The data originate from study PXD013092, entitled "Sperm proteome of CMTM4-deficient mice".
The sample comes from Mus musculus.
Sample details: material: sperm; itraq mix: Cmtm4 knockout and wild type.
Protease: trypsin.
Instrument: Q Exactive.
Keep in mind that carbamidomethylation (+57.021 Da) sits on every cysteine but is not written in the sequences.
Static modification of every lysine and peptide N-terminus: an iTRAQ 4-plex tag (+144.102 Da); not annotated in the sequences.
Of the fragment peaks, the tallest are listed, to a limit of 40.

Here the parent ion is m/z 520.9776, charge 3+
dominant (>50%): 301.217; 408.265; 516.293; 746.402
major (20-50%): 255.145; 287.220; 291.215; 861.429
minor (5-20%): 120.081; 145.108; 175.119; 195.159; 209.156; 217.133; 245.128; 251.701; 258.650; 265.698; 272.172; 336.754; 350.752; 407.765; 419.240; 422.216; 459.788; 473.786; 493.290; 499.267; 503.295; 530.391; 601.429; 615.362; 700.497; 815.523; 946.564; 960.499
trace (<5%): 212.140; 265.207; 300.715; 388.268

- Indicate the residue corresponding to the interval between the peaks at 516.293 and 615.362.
  Subtraction gives 99.069, which matches the residue mass of valine (V) (99.068).

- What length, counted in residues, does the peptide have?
  It has 11 residues.

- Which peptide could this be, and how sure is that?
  {"KLAVN(+0.98)MVPFPR": 0.99}

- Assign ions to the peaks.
  175.12 -> y1 | 272.17 -> y2 | 419.24 -> y3 | 516.29 -> y4 | 258.65 -> y4++ | 615.36 -> y5 | 746.40 -> y6 | 861.43 -> y7 | 960.50 -> y8 | 209.16 -> b1++ | 530.39 -> b2 | 265.70 -> b2++ | 601.43 -> b3 | 301.22 -> b3++ | 700.50 -> b4 | 350.75 -> b4++ | 815.52 -> b5 | 408.27 -> b5++ | 946.56 -> b6 | 473.79 -> b6++ | 255.15 -> y2-NH3 | 499.27 -> y4-NH3 | 217.13 -> int(PF-CO) | 245.13 -> int(PF) | 120.08 -> immonium F | 145.11 -> tag ion